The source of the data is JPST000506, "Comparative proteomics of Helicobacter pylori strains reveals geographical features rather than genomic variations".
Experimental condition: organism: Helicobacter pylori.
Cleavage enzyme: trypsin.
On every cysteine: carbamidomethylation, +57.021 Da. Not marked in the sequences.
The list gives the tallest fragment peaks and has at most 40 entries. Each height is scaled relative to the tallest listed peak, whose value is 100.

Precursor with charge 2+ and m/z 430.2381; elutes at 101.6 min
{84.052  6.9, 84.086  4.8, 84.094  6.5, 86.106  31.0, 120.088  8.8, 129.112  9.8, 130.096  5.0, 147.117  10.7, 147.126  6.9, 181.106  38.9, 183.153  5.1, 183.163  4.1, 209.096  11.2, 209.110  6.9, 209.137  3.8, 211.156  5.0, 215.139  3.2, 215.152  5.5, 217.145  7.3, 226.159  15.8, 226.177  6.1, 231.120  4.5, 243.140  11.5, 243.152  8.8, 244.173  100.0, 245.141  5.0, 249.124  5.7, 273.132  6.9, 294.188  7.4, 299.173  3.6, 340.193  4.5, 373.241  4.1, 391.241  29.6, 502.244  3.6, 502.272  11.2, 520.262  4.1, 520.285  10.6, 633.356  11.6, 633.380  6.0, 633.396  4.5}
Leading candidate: EPLEFPK 0.90
PTMs: none
Elemental formula: C41H62N8O12
Cleavages seen: 3 of 6
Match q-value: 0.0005
Measured neutral mass: 858.462 Da
Residues whose order the peaks leave open: E1-P2, F5-K7
What each peak is: b(2)-18 at 209.096; b(3) at 340.193; y(3) at 391.241; y(4)-18 at 502.272; y(4) at 520.285; y(5) at 633.356